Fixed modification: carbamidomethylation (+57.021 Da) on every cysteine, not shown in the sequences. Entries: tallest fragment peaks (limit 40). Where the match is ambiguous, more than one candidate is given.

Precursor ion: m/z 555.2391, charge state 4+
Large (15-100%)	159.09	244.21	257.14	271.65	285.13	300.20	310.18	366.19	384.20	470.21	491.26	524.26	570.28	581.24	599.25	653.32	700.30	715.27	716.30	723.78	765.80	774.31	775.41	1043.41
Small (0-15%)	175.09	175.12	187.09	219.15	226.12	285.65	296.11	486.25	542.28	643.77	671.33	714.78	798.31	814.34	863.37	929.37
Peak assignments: y2 310.18, y3 470.21, y4 599.25, y5 700.30, y6 814.34, y7 929.37, y8 1043.41, y10(2+) 643.77, y11(2+) 723.78, y12(2+) 774.31, b2 285.13, b3 384.20, b4 570.28, b4(2+) 285.65, b5 671.33, y4-H2O 581.24, y11-H2O(2+) 714.78, y11-NH3(2+) 715.27, y12-NH3(2+) 765.80, b3-H2O 366.19, b5-H2O 653.32, a2 257.14, a4 542.28, imm. W 159.09
Sequence: HFVWTTCDKNDNTECYK
Assignment confidence: very strong, 99%
Alternatives: nothing close
Modifications: only the fixed ones | Neutral mass: 2216.927 Da | Stretches of unproven order: H1-F2, D8-K9, Y16-K17

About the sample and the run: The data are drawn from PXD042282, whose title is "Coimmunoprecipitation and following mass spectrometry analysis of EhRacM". The sample was sourced from Entamoeba histolytica HM-1:IMSS. The protease used was trypsin. Instrument of acquisition: Orbitrap Fusion Lumos.